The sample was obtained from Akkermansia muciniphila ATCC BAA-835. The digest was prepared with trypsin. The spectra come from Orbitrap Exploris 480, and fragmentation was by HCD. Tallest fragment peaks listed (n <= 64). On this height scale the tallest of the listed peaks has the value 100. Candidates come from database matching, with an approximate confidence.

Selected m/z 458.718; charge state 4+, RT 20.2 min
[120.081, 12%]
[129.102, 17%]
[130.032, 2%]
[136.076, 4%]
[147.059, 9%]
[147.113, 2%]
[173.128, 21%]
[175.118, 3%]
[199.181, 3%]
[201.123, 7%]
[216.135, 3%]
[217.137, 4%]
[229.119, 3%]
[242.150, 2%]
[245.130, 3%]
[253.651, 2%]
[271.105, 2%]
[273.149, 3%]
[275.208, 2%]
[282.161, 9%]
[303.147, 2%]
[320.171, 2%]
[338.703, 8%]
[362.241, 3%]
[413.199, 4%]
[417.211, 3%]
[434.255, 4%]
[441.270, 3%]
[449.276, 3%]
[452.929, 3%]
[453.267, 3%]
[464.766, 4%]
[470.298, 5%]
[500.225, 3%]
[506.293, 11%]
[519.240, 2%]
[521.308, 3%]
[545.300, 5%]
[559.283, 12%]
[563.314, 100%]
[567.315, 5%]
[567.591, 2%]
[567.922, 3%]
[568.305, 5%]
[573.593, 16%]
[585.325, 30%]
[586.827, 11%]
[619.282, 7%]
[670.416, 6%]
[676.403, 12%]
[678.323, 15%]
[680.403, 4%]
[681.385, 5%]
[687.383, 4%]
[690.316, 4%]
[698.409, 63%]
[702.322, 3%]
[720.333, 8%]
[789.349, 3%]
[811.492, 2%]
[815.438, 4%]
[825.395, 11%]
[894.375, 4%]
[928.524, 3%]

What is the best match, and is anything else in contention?
1. IYRPSDTC(pam)FDEMKR [strong]

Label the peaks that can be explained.
immonium F = 120.081, immonium Y = 136.076, y1+ = 175.118, y4-H2O++ = 273.149, y6++ = 413.199, b7++ = 417.211, y3+ = 434.255, y7++ = 500.225, y12+++ = 519.240, y13+++ = 573.593, y5+ = 678.323, y6+ = 825.395

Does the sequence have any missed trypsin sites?
Cleavage did not occur after K13; the total is 1.